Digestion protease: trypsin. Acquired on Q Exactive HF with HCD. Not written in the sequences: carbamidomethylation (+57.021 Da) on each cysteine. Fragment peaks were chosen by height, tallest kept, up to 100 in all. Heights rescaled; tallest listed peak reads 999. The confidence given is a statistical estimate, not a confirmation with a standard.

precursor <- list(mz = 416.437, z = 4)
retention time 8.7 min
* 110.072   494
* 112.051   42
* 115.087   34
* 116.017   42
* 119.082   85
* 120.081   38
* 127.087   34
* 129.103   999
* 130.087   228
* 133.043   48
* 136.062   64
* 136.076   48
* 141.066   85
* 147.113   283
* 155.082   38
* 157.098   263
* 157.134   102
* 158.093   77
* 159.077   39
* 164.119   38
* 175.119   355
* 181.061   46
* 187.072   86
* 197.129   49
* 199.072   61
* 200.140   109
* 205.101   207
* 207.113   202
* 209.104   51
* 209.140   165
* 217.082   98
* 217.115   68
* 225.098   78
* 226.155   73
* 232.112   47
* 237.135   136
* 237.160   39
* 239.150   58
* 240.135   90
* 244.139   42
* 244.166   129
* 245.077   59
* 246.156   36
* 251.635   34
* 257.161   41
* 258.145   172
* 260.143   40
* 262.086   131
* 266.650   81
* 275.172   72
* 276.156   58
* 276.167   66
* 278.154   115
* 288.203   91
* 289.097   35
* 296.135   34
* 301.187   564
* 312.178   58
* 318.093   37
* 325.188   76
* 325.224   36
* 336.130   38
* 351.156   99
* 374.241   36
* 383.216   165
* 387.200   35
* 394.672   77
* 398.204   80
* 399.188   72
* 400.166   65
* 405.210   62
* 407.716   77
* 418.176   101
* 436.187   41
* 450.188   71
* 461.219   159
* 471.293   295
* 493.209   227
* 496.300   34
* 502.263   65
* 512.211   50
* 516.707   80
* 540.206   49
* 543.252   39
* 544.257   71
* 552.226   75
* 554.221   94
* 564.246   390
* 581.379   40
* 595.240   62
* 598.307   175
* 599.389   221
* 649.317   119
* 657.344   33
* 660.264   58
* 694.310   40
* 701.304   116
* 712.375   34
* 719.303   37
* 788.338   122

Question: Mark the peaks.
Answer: y1 +K (147.113), y2 +E (276.156), y3 +C (436.187), y4 +G (493.209), y5 +A (564.246), y6 +H (701.304), y6(2+) (351.156), y7 +S (788.338), y7(2+) (394.672), y9(2+) +DE (516.707), y10(2+) +A (552.226), b2 +AK (200.140), b3 +T (301.187), b4 +C (461.219), y1-18 (129.103), y1-17 (130.087), y2-18 (258.145), y3-18 (418.176), y8-18(2+) (450.188), int(AGC) (289.097), int(SHA) (296.135), immonium H (110.072), immonium C(cam) (133.043)

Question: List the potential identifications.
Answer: AKTCVADESHAGCEK [0.99]

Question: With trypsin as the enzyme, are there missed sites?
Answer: Number missed: 1, directly after K2.

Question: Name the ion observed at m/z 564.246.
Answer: m/z 564.246 represents y5, namely the last 5 residues (AGCEK), charge 1+.

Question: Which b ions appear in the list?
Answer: b2, b3 and b4.

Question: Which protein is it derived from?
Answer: Albumin (ALB, P02769, Bos taurus), residues 74 to 88.